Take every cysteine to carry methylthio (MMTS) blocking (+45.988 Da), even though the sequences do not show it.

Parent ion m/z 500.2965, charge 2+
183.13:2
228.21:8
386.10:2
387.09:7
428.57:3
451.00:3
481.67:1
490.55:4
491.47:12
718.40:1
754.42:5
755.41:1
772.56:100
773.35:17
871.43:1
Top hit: VKPGDKVEK - 90%
Formula: C44H78N12O14; Monoisotopic mass: 998.5760 Da; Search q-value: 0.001; Taxon: Bemisia tabaci; Precursor neutral mass: 998.578 Da; Order taken from the database: P3-K9
Ion assignments: 228.21: b2, 387.09: y7 2+, 451.00: y8 2+, 491.47: precursor-H2O 2+, 754.42: y7-H2O, 772.56: y7

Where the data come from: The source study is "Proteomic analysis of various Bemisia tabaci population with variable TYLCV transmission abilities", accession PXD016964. Sample species: Bemisia tabaci. Sample conditions: material: whole adult insects; medium: cotton seedlings. Peptides were generated by digestion with trypsin. Run on LTQ Orbitrap Velos. Fragment m/z values are accurate only to about 0.5.